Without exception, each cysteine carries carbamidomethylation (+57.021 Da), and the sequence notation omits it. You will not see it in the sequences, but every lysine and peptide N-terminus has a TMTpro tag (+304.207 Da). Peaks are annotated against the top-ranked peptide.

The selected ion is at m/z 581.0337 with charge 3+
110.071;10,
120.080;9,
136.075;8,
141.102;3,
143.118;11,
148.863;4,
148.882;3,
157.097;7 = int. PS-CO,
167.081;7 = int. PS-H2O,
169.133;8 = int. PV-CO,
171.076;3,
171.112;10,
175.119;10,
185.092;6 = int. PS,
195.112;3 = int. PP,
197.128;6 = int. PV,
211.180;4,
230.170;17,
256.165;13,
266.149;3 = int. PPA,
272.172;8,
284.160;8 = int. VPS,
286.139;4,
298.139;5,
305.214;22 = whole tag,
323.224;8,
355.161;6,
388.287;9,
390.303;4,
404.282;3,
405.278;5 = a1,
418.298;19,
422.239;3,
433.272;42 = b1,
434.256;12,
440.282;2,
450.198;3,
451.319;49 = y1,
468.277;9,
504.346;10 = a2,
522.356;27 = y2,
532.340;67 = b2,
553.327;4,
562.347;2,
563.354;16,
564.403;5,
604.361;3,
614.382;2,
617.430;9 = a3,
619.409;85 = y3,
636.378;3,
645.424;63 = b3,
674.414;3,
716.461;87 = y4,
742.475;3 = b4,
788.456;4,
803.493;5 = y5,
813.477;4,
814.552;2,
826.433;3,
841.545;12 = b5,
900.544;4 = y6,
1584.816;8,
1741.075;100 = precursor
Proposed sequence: QVIPVPSPPAK
Conf.: 0.99
Mods: only the fixed ones
Chemical formula: C69[13C]14H139N15[15N]4O20
Matched intensity: 71%
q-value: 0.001
Taxon: Mus musculus
Neutral mass: 1740.079 Da
Order not fixed by the main ion series: none

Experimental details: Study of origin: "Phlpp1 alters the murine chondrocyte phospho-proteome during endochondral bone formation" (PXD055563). Species: Mus musculus. The sample: material: chondrocytes; extract: total protein (unenriched); fraction: 03. Protease for the digest: trypsin. Instrument of acquisition: Orbitrap Fusion Lumos.